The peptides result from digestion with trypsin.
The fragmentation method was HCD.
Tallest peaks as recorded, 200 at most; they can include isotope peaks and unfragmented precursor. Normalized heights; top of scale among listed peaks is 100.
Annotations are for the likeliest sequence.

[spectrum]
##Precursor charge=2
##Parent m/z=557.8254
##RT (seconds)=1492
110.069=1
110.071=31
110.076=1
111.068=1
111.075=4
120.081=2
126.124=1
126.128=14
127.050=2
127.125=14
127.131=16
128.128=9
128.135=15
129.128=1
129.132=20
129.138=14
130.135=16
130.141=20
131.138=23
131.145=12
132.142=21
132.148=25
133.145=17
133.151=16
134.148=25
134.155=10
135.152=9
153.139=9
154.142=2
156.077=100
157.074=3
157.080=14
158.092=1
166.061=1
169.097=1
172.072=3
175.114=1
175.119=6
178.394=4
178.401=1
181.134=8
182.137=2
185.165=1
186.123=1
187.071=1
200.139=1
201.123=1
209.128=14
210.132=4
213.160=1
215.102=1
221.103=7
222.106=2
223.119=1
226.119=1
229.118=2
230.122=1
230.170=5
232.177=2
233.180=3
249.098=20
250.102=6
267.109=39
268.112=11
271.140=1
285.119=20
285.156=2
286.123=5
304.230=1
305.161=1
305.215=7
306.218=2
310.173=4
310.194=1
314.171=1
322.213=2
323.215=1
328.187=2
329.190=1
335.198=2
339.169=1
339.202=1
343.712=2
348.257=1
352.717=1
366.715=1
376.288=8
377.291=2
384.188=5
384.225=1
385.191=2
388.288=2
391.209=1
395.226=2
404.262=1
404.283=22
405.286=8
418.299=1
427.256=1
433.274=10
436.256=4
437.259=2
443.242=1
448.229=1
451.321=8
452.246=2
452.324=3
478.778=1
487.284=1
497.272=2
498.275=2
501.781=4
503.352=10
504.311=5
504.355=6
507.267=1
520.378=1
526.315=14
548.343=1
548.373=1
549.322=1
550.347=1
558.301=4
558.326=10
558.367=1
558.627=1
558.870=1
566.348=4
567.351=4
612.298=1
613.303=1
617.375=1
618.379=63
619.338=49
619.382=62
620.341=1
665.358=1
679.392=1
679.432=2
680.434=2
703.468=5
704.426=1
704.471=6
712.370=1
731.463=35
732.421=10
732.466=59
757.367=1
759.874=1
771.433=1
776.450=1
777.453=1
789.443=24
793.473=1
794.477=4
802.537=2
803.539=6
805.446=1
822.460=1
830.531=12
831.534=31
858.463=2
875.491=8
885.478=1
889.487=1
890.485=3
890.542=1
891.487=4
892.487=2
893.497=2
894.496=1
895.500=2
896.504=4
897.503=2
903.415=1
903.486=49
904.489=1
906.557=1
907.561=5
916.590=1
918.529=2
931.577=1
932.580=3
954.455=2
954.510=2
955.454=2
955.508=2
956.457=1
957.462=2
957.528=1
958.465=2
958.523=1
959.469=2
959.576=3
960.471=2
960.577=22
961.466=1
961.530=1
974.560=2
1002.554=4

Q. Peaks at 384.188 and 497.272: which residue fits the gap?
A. gap=113.084; residue=leucine or isoleucine (L/I); residue mass=113.084

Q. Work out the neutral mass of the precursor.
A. 1113.636 Da; that is (m/z − 1.00728) times 2.

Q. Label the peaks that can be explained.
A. 156.077 y1 +H, 285.119 y2 +E, 384.188 y3 +V, 497.272 y4 +L, 612.298 y5 +D, 404.283 b1 +(tmtpro)-V, 503.352 b2 +V, 618.379 b3 +D, 731.463 b4 +L, 830.531 b5 +V, 959.576 b6 +E, 267.109 y2-18, 376.288 a1, 703.468 a4, 802.537 a5, 931.577 a6, 185.165 internal LV-28, 201.123 internal DL-28, 213.160 internal LV, 215.102 internal VD, 229.118 internal DL, 328.187 internal VDL, 427.256 internal VDLV, 110.071 immonium H, 305.215 cleaved tag, 126.124 reporter ion, 126.128 reporter ion, 127.125 reporter ion, 127.131 reporter ion, 128.128 reporter ion, 128.135 reporter ion, 129.128 reporter ion, 129.132 reporter ion, 129.138 reporter ion, 130.135 reporter ion, 130.141 reporter ion, 131.138 reporter ion, 131.145 reporter ion, 132.142 reporter ion, 132.148 reporter ion, 133.145 reporter ion, 133.151 reporter ion, 134.148 reporter ion, 134.155 reporter ion, 135.152 reporter ion, 111.075 immonium H+i, 157.080 y1+i, 230.122 internal DL+i, 268.112 y2-18+i, 286.123 y2+i, 306.218 cleaved tag+i, 329.190 internal VDL+i, 377.291 a1+i, 385.191 y3+i, 405.286 b1+i, 504.355 b2+i, 613.303 y5+i

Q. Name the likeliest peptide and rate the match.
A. (tmtpro)-VVDLVEH
Chance of being right: 98%

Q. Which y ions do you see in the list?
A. y1, y2, y3, y4 and y5.

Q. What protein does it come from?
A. Glyceraldehyde-3-phosphate dehydrogenase 2 (TDH2, P00358), residues 322 to 328 (not unique: other genes encoding it, 1).

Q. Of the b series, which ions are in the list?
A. b1, b2, b3, b4, b5 and b6.

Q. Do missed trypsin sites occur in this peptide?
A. No site was missed.